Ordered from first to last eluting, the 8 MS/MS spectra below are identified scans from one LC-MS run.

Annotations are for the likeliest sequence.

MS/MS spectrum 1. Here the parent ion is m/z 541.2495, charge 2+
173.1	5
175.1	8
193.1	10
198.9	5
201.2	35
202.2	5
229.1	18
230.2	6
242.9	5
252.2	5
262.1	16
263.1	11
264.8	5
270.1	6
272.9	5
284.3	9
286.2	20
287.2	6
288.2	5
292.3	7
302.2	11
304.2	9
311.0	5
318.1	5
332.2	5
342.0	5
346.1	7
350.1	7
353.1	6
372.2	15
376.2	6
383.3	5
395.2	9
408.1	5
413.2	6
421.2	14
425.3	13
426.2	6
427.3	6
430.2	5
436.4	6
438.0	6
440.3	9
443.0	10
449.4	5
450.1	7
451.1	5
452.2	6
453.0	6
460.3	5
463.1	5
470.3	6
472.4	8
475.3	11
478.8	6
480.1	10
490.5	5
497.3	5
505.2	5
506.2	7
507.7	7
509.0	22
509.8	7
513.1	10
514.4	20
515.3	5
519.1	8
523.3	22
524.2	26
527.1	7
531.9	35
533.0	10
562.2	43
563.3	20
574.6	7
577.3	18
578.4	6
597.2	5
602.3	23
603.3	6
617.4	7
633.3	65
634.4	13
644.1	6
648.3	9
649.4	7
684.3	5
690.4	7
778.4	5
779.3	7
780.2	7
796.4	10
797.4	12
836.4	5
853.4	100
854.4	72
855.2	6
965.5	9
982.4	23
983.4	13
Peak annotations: 853.4 y8 | 633.3 y6 | 562.2 y5 | 531.9 precursor-H2O 2+ | 201.2 a2 | 982.4 y9 | 286.2 b3 | 563.3 y5 isotope | 229.1 b2 | 421.2 a4 | 983.4 y9 isotope | 634.4 y6 isotope | 475.3 y4 | 796.4 y7 | 175.1 y1 | 779.3 y7-NH3 | 346.1 y3 | 836.4 y8-NH3 | 778.4 y7-H2O
Rank 1: VEGYASEGNR [secure]

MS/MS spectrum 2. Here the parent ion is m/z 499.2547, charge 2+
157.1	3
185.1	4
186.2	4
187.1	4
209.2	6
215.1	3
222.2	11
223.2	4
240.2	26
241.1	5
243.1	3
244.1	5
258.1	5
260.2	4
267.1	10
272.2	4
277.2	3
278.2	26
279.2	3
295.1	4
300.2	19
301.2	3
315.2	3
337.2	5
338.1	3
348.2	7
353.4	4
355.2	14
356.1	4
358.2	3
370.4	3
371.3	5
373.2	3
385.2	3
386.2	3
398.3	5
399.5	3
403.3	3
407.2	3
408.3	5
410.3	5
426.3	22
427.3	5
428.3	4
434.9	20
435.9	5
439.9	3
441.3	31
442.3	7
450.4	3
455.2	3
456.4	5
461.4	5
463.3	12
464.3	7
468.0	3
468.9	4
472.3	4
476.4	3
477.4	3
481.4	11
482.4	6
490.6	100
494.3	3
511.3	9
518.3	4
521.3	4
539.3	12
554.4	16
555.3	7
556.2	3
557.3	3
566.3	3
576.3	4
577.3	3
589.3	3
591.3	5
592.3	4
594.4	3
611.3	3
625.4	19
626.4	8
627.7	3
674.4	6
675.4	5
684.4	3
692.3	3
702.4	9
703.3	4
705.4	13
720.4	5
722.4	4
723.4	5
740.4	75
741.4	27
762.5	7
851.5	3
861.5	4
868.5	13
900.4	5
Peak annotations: 490.6 precursor-H2O 2+ | 740.4 y6 | 441.3 y3 | 741.4 y6 isotope | 240.2 b2-H2O | 278.2 y2 | 434.9 y7 2+ | 625.4 y5 | 554.4 y4 | 355.2 b3-H2O | 868.5 y7 | 539.3 b5-H2O | 702.4 b6-H2O | 626.4 y5 isotope | 555.3 y4 isotope | 442.3 y3 isotope | 258.1 b2 | 723.4 y6-NH3 | 720.4 b6 | 722.4 y6-H2O | 260.2 y2-H2O | 373.2 b3 | 557.3 b5
Rank 1: EKDALYMK [secure]

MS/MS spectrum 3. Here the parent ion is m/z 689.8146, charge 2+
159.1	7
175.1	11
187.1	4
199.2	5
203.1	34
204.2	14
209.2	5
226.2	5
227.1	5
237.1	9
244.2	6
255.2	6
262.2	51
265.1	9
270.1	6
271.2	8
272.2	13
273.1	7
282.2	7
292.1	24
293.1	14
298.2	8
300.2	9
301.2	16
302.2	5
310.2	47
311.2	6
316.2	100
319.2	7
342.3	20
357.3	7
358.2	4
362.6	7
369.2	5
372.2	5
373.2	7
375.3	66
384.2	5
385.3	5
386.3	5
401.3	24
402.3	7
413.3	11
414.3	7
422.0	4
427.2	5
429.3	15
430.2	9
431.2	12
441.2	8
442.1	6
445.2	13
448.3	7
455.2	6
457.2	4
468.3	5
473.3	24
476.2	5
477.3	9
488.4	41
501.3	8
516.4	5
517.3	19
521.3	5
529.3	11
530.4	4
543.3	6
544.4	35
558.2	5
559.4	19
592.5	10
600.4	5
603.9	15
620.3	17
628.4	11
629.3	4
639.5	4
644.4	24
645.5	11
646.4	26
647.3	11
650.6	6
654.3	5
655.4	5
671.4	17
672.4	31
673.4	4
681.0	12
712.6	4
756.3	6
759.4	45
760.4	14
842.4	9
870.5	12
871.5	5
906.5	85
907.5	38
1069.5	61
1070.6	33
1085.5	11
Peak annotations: 906.5 y7 | 1069.5 y8 | 310.2 b3 | 759.4 y6 | 907.5 y7 isotope | 1070.6 y8 isotope | 646.4 y5 | 292.1 b3-H2O | 473.3 b4 | 517.3 y4 | 620.3 b5 | 603.9 y9 2+ | 760.4 y6 isotope | 272.2 y2 | 445.2 a4 | 681.0 precursor-H2O 2+ | 175.1 y1 | 647.3 y5 isotope | 282.2 a3 | 455.2 b4-H2O | 255.2 y2-NH3 | 369.2 y3-NH3 | 386.3 y3
Rank 1: GDHYFIEMNPR [secure]

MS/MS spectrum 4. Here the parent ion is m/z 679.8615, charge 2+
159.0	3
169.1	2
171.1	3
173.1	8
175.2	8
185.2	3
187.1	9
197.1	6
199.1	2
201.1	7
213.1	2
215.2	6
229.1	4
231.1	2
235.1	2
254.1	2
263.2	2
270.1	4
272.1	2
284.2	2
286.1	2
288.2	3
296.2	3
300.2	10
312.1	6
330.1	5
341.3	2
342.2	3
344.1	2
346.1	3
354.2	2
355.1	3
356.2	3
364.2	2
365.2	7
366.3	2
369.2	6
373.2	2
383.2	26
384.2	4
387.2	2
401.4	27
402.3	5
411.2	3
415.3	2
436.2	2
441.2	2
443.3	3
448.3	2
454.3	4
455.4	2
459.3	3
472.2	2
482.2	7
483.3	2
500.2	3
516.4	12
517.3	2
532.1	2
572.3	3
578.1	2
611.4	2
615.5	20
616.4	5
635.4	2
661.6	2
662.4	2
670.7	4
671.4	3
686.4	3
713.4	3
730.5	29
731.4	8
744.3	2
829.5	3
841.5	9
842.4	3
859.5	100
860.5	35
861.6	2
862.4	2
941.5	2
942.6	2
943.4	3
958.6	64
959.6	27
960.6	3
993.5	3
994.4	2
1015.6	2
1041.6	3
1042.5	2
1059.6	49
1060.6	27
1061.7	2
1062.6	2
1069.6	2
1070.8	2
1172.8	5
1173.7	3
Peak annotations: 859.5 y7 | 958.6 y8 | 1059.6 y9 | 860.5 y7 isotope | 730.5 y6 | 959.6 y8 isotope | 401.4 y3 or b4 | 1060.6 y9 isotope | 383.2 b4-H2O | 615.5 y5 | 516.4 y4 | 300.2 b3 | 187.1 b2 | 841.5 y7-H2O | 731.4 y6 isotope | 175.2 y1 | 482.2 b5-H2O | 616.4 y5 isotope | 384.2 b4-H2O isotope | 288.2 y2 | 1041.6 y9-H2O | 483.3 b5-H2O isotope | 517.3 y4 isotope | 611.4 b6-H2O
Rank 1: ADLTVEDVDLIR [secure]

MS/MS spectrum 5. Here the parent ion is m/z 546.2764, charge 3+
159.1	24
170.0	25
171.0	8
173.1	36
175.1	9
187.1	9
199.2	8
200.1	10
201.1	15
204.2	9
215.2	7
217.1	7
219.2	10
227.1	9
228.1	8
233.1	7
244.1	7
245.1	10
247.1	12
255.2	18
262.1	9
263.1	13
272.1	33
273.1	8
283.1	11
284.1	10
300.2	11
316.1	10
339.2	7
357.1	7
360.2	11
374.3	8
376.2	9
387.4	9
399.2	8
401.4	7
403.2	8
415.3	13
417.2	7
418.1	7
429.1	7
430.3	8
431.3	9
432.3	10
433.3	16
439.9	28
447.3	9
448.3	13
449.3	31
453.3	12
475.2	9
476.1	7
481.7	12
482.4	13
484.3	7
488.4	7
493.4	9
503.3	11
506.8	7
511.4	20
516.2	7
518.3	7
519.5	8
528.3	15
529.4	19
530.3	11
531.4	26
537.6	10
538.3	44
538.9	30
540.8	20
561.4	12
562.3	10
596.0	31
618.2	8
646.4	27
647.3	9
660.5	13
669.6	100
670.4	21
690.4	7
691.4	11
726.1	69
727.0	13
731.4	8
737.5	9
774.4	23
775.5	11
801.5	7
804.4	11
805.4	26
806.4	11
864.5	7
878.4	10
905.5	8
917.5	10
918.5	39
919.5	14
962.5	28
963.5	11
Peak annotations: 669.6 y11 2+ | 726.1 y12 2+ | 538.3 y9 2+ | 272.1 a2 | 596.0 y10 2+ | 962.5 y8 | 646.4 y5 | 531.4 y4 | 774.4 y6 | 453.3 y7 2+ | 481.7 y8 2+ | 300.2 b2 | 775.5 y6 isotope | 963.5 y8 isotope | 432.3 b7 2+ | 447.3 b3 | 175.1 y1 | 647.3 y5 isotope | 905.5 y7
Rank 1: WLFDLGMKDENIR [secure]

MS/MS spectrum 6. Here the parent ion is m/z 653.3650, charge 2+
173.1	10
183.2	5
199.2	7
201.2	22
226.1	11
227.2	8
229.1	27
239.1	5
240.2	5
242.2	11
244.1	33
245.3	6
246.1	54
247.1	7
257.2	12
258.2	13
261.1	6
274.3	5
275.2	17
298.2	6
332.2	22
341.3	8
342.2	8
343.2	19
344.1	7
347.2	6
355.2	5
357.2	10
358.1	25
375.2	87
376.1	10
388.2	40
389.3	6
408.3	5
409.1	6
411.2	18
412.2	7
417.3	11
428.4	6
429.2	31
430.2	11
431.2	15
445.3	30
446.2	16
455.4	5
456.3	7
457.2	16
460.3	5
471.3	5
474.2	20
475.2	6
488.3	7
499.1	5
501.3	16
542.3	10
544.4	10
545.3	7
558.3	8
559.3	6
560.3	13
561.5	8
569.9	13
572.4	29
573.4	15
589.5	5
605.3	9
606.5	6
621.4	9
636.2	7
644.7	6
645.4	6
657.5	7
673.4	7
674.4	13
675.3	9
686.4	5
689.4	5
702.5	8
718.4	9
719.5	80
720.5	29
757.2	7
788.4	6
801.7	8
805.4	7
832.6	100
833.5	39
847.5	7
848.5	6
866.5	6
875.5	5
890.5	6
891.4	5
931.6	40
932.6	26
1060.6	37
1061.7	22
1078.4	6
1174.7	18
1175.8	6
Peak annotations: 832.6 y7 | 375.2 b3 | 719.5 y6 | 246.1 b2 | 931.6 y8 | 388.2 y3 | 833.5 y7 isotope | 1060.6 y9 | 720.5 y6 isotope | 572.4 y5 | 229.1 b2-NH3 | 932.6 y8 isotope | 358.1 b3-NH3 | 1061.7 y9 isotope | 474.2 b4 | 1174.7 y10 | 275.2 y2 | 457.2 b4-NH3 | 501.3 y4 | 258.2 y2-NH3 | 257.2 y2-H2O | 376.1 b3 isotope | 357.2 b3-H2O | 702.5 y6-NH3 | 805.4 b7 | 456.3 b4-H2O | 788.4 b7-NH3 | 389.3 y3 isotope | 1175.8 y10 isotope | 347.2 a3 | 475.2 b4 isotope
Rank 1: MNEVIFAIIQK [secure]

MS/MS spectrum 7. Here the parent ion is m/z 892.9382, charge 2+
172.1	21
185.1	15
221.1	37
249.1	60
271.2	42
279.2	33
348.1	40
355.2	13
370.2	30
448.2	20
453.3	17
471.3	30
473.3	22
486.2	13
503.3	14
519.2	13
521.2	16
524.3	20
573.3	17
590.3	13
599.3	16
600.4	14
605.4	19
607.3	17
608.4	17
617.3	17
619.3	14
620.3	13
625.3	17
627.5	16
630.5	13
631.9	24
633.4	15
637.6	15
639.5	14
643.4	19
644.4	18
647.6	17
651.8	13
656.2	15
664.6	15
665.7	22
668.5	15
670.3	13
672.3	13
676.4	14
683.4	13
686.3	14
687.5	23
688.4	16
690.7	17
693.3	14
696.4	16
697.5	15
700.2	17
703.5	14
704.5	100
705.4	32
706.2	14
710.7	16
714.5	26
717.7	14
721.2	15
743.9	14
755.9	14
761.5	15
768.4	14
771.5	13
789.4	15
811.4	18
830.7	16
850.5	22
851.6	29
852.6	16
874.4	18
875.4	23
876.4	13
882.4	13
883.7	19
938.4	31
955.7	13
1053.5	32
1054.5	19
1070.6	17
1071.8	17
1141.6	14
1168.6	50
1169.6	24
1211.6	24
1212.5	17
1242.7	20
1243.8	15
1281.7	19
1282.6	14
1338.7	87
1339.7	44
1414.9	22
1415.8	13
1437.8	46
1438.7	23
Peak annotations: 704.5 y6 | 1338.7 y12 | 249.1 b2 | 1168.6 y10 | 1437.8 y13 | 1339.7 y12 isotope | 348.1 b3 | 221.1 a2 | 705.4 y6 isotope | 1053.5 y9 | 938.4 y8 | 851.6 y7 | 714.5 b7-H2O | 1169.6 y10 isotope | 1438.7 y13 isotope | 1281.7 y11 | 1054.5 y9 isotope | 607.3 y5 | 617.3 b6 | 599.3 b6-H2O | 852.6 y7 isotope | 1282.6 y11 isotope | 686.3 y6-H2O | 486.2 b5-H2O
Rank 1: TFVVGLDDSFPPMGFR [secure]

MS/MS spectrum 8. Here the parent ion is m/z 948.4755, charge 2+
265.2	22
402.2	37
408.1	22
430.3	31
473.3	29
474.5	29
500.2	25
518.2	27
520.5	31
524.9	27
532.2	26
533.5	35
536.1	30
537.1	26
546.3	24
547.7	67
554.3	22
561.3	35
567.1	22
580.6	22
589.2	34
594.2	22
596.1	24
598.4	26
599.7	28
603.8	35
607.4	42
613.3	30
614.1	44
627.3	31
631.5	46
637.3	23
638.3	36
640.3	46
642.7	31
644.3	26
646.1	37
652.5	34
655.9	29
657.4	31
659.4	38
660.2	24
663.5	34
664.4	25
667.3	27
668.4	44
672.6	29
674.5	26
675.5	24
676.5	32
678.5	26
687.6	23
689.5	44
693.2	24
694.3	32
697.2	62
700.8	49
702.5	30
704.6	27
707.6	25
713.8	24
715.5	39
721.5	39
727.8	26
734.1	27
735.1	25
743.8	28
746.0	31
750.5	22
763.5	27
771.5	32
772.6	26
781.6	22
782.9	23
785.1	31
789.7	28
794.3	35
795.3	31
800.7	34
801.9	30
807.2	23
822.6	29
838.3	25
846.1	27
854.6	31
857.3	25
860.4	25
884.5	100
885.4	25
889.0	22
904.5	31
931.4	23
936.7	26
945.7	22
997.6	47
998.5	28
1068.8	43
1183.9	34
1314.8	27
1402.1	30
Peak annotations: 884.5 y9 | 997.6 y10 | 1068.8 y11 | 402.2 y4 | 1183.9 y12 | 771.5 y8 | 473.3 y5 | 998.5 y10 isotope | 1314.8 y13 | 885.4 y9 isotope | 408.1 b3 | 265.2 a2 | 554.3 a5
Rank 1: YEDSSMDALLANLALAAK [probable]

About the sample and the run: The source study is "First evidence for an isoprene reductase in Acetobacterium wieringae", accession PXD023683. Pooled cell aggregates bead-beaten, 30 kDa filter washed, FASP with DTT/iodoacetamide and trypsin; nanoLC C18 30 min gradient, Orbitrap Fusion Lumos positive ESI data-dependent acquisition, label-free. Conditions of this sample: organism: enrichment culture (Acetobacterium wieringae and Comamonas sp.); material: cells; medium: H2/bicarbonate minimal medium; treatment: isoprene; time: 10 days. Peptides were generated by digestion with trypsin. Spectra were recorded on Orbitrap Fusion Lumos using HCD fragmentation. The fragment scans are low resolution (about ±0.5 m/z).